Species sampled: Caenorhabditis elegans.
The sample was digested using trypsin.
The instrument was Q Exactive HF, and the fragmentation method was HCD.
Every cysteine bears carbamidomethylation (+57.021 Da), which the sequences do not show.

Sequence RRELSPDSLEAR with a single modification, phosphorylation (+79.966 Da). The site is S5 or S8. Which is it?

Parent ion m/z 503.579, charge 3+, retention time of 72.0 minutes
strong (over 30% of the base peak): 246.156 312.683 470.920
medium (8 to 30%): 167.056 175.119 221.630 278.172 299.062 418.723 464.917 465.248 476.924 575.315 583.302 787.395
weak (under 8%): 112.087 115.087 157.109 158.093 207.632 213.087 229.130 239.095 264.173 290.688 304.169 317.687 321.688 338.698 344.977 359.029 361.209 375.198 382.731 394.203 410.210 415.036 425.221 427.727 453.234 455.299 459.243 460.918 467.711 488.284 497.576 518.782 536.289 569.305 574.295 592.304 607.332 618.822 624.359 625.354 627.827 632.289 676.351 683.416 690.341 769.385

The modified site is S5, giving RRELS(ph)PDSLEAR. ion(s): b(7)^2 at 467.711, y(5) at 575.315 and y(7) at 787.395 | fits: S5 | does not fit: S8.

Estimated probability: 99%
Fragment matches: Imm-R-17 at 112.087, b(2)^2 at 157.109, y(1)-17 at 158.093, y(1) at 175.119, internal PD at 213.087, b(3)^2 at 221.630, y(2)-17 at 229.130, y(2) at 246.156, b(4)^2 at 278.172, b(5)-98^2 at 312.683, b(6)-98^2 at 361.209, y(3) at 375.198, y(7)^2 at 394.203, b(7)-98^2 at 418.723, b(3)-17 at 425.221, b(7)^2 at 467.711, p-98^3 at 470.920, y(4) at 488.284, p-18^3 at 497.576, b(9)-98^2 at 518.782, y(5) at 575.315, b(10)-98^2 at 583.302, b(11)-98^2 at 618.822, b(5)-98 at 624.359, y(11)-98^2 at 627.827, b(10)^2 at 632.289, y(6) at 690.341, y(7)-18 at 769.385, y(7) at 787.395